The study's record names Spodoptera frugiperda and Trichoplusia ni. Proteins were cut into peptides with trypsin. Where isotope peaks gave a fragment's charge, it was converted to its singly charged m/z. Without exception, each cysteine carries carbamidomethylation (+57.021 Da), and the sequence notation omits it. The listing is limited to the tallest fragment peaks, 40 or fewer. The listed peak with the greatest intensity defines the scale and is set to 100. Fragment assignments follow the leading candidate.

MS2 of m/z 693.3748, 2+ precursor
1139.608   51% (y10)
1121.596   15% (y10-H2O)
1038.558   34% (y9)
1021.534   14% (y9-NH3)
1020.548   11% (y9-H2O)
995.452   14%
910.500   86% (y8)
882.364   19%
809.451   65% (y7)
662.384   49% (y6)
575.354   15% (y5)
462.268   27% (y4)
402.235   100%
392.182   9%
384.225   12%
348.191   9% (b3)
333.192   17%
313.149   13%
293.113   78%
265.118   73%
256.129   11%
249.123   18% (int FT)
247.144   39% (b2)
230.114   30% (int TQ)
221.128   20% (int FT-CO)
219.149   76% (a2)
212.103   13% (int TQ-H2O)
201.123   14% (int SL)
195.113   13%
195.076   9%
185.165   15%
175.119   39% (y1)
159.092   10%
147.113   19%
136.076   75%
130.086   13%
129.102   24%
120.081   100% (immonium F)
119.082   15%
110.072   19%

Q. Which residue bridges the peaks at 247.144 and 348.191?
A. The spacing of 101.047 matches threonine (T), whose residue mass is 101.048.

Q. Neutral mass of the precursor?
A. Neutral mass = 2 × (m/z − 1.00728) = 1384.735 Da.

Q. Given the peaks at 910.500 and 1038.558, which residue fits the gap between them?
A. Gap: 128.058 | Match: glutamine (Q) | Residue mass: 128.059

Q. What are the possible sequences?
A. VFTQTFSLSTVR [almost certain]

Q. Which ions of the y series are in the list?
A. y1, y4, y5, y6, y7, y8, y9 and y10.

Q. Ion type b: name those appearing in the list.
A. b2 and b3.

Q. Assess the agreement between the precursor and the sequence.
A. 0.0 ppm, based on a calculated m/z of 693.3748.